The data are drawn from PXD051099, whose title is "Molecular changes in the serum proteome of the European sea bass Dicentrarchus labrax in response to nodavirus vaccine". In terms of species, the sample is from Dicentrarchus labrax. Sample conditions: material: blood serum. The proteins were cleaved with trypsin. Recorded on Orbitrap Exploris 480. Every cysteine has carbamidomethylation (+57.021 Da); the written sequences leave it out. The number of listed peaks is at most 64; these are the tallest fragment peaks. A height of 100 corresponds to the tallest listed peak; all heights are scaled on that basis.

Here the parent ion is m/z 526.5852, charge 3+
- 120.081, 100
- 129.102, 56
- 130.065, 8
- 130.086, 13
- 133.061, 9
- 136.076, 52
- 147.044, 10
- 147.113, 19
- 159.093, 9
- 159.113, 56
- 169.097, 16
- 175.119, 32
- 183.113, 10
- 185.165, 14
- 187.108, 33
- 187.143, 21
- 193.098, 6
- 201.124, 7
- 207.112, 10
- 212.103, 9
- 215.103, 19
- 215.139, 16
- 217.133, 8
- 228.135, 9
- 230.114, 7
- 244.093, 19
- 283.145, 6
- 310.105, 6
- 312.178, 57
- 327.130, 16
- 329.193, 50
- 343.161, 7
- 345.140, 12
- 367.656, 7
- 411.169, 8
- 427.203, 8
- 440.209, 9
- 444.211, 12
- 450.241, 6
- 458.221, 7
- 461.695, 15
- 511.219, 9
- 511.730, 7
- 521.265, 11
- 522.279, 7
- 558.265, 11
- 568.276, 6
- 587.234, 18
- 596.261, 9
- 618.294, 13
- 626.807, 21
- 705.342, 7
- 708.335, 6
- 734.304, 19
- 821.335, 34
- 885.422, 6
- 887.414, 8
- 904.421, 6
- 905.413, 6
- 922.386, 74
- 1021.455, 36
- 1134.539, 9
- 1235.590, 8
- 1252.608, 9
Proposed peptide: VDQTLVTSFCDHR
Conf.: 99%
Lower-ranked matches: none
Mods: only the fixed ones
Matched intensity: 56%
Backbone bonds with an ion: 11 of 12
Residues the ladder does not order: V1-D2
Annotated peaks:
- imm(F), 120.081
- y7, 922.386
- y2, 312.178
- y8, 1021.455
- y6, 821.335
- a2, 187.108
- y1, 175.119
- internal TL-CO, 187.143
- b2, 215.103
- y5, 734.304
- internal DQ, 244.093
- y4, 587.234
- internal DQT-H2O, 327.130
- internal TL, 215.139
- y7++, 461.695
- y10++, 618.294
- internal DQT, 345.140
- b4, 444.211
- internal VT-H2O, 183.113
- y9, 1134.539
- internal QT-H2O, 212.103
- y6++, 411.169
- y10, 1235.590
- y3, 427.203
- internal VT, 201.124
- y5++, 367.656
- b3, 343.161
- internal DQTL, 458.221
- internal QT, 230.114